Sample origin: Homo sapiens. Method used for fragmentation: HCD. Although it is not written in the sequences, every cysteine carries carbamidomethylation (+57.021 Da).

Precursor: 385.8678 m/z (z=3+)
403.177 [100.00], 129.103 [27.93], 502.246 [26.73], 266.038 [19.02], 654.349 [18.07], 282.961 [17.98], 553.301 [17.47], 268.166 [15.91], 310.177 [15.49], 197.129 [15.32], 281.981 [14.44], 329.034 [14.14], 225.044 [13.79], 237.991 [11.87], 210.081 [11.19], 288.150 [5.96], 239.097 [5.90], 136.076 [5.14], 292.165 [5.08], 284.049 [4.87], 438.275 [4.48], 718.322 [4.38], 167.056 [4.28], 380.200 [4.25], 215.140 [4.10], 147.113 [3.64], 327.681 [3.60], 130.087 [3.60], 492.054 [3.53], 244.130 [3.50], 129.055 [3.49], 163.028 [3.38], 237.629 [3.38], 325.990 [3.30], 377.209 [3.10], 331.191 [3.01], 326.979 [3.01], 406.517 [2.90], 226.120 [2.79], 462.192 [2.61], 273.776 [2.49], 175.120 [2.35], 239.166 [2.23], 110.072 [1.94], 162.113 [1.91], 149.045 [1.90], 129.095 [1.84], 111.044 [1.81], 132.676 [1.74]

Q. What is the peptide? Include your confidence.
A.
1. RMDVTDKYK 99%

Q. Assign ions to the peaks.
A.
  403.177 b3
  129.103 y1-H2O
  502.246 b4
  654.349 y5
  553.301 y4
  310.177 y2
  288.150 b2
  136.076 imm Y
  292.165 y2-H2O
  438.275 y3
  718.322 b6
  147.113 y1
  327.681 y5²⁺
  130.087 y1-NH3
  244.130 DK internal
  377.209 y6²⁺

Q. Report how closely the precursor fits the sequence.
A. We calculate m/z 385.8657, so the error is +5.3 ppm.

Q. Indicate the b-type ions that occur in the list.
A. b2, b3, b4 and b6.